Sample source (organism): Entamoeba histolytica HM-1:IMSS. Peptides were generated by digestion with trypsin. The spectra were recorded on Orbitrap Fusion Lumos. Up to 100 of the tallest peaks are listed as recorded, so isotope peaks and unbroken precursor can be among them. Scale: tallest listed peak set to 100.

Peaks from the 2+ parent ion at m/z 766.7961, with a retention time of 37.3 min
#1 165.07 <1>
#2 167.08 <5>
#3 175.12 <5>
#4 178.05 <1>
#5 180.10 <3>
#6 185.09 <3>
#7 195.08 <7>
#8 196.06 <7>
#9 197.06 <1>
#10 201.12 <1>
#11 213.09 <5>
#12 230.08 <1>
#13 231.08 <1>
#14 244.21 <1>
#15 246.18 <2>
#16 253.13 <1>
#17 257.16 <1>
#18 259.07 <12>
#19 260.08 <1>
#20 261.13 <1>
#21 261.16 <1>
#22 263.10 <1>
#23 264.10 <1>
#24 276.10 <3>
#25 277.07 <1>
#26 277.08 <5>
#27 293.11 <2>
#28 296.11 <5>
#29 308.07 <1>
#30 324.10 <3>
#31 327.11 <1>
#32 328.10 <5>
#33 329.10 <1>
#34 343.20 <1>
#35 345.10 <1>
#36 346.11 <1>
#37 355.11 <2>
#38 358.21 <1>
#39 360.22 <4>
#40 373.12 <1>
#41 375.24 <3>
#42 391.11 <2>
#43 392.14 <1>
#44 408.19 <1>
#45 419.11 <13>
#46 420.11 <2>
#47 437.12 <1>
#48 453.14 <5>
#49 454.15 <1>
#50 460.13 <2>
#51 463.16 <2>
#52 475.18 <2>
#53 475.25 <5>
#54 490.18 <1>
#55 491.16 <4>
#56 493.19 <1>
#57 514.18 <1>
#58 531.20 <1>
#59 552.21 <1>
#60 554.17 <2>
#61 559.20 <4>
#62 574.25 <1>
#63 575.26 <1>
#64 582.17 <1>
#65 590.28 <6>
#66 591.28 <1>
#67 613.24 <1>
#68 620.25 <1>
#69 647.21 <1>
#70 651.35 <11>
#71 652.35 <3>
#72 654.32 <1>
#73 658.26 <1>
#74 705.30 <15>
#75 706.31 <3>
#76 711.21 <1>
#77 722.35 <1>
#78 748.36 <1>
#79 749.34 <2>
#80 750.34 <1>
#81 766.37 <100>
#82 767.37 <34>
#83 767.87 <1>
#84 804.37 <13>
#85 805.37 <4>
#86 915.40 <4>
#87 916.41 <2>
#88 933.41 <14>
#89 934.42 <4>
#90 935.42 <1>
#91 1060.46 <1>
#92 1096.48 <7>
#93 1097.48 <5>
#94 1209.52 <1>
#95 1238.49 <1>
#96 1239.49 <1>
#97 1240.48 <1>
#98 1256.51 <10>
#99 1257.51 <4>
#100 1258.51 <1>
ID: EM(+15.99)C(+57.02)YEVDDDNVK
Posterior probability: 99%
Other candidates: none
Modified residues: oxidation on M2 and carbamidomethylation on C3; Chemical formula: C61H93N15O27S2; Monoisotopic mass: 1531.5807 Da; Mass error: -2.0 ppm; Intensity explained: 41%; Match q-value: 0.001; Protein: Galactose-inhibitable lectin small subunit, putative (EHI_159870, B1N2V4); Position in protein: 198-209; Taxon: Entamoeba histolytica; Observed mass: 1531.578 Da
Fragment ions:
| m/z | ion |
|---|---|
| 213.09 | b_2-CH4SO |
| 230.08 | int(DN) |
| 246.18 | y_2 |
| 259.07 | b_2-H2O |
| 260.08 | b_2-H2O 13C |
| 277.08 | b_2 |
| 293.11 | int(YE) |
| 296.11 | int(C(+57.02)Y-CO) |
| 308.07 | int(M(+15.99)C(+57.02)) |
| 324.10 | int(C(+57.02)Y) |
| 343.20 | y_3-NH3 |
| 345.10 | int(DDN) |
| 360.22 | y_3 |
| 373.12 | b_3-CH4SO |
| 419.11 | b_3-H2O |
| 420.11 | b_3-H2O 13C |
| 437.12 | b_3 |
| 453.14 | int(C(+57.02)YE) |
| 454.15 | int(C(+57.02)YE) 13C |
| 460.13 | int(DDDN) |
| 475.25 | y_4 |
| 552.21 | int(C(+57.02)YEV) |
| 582.17 | b_4-H2O |
| 590.28 | y_5 |
| 591.28 | y_5 13C |
| 705.30 | y_6 |
| 706.31 | y_6 13C |
| 711.21 | b_5-H2O |
| 804.37 | y_7 |
| 805.37 | y_7 13C |
| 915.40 | y_8-H2O |
| 916.41 | y_8-H2O 13C |
| 933.41 | y_8 |
| 934.42 | y_8 13C |
| 935.42 | y_8 13C2 |
| 1096.48 | y_9 |
| 1097.48 | y_9 13C |
| 1238.49 | y_10-H2O |
| 1239.49 | y_10-NH3 |
| 1240.48 | y_10-NH3 13C |
| 1256.51 | y_10 |
| 1257.51 | y_10 13C |
| 1258.51 | y_10 13C2 |